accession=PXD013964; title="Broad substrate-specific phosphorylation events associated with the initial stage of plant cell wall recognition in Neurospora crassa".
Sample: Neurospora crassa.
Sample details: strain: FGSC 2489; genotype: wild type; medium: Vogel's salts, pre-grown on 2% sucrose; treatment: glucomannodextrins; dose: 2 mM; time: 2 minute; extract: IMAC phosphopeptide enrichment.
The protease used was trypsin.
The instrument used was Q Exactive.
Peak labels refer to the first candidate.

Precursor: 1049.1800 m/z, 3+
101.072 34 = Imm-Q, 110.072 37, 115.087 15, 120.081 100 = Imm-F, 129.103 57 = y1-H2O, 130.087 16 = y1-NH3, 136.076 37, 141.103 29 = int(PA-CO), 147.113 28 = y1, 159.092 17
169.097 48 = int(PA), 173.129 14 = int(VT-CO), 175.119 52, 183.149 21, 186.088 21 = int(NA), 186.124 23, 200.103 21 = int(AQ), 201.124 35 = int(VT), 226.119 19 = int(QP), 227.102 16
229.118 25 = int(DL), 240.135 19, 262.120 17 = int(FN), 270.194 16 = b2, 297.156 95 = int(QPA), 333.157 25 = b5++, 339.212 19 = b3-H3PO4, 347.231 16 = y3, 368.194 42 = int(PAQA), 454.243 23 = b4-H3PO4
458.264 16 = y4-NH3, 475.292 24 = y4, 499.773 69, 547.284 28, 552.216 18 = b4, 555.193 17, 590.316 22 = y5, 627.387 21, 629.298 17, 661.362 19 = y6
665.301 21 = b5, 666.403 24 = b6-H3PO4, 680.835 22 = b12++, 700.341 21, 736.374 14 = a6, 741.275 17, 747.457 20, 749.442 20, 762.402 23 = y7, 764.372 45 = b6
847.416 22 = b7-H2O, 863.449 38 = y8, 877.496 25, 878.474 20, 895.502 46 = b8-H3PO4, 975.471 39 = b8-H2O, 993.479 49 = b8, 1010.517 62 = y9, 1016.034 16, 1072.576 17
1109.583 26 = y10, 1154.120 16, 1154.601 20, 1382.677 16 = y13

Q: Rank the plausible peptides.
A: RLS[Phospho]DLVTQPAQAFNAASDAVFTTADQSLK, firm

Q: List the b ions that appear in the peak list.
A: b2, b4, b5, b6, b8 and b12.

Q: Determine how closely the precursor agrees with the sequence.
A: Expected m/z 1049.1782; deviation +1.7 ppm.

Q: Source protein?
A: VPS9 domain-containing protein (NCU06435, U9W2R8), residues 441 to 469.